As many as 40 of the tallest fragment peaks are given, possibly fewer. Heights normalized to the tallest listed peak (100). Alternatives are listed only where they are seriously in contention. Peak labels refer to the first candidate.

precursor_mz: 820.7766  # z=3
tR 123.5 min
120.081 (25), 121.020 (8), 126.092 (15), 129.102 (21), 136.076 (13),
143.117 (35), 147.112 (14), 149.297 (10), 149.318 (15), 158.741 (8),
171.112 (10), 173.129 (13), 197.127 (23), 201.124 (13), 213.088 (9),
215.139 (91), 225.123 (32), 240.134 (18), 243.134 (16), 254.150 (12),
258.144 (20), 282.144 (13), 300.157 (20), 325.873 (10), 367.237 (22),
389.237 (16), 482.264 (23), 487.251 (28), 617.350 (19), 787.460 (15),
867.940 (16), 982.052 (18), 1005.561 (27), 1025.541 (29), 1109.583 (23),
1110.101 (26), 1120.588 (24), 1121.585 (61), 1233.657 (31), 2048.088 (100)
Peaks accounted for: {"y1 +K": 147.112, "y3 +LE": 389.237, "y5 +DL": 617.350, "y6 +K(ac)": 787.460, "y8 +FA": 1005.561, "y9 +D": 1120.588, "y10 +I": 1233.657, "y14²⁺": 867.940, "y17 +SLL": 2048.088, "y19²⁺ +GI": 1109.583, "b2 +EI": 243.134, "b3 +G": 300.157, "y1-H2O": 129.102, "y2-H2O": 258.144, "b2-H2O": 225.123, "b3-H2O": 282.144, "b5-H2O": 482.264, "a2": 215.139, "internal IG": 171.112, "internal IS-CO": 173.129, "internal IS": 201.124, "immonium F": 120.081, "immonium K(ac)-NH3": 126.092, "immonium K(ac)": 143.117}
Candidate sequences:
#1 EIGISLLEEDKIDFAK(ac)DLLEK: 90%
Mass error: +1.3 ppm
Bond coverage: 11 of 20
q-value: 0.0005

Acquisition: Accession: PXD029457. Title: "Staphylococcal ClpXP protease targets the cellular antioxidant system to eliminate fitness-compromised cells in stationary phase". organism=Staphylococcus aureus. 100 µg protein reduced (DTT), alkylated (iodoacetamide), trypsin digested, C18 cleaned; 500 ng on 50 cm PepMap C18 nanoLC, 155 min gradient; Orbitrap Fusion Lumos DDA, HCD, MS1 120k, MS2 30k. The digesting enzyme was trypsin. Acquired on Orbitrap Fusion Lumos.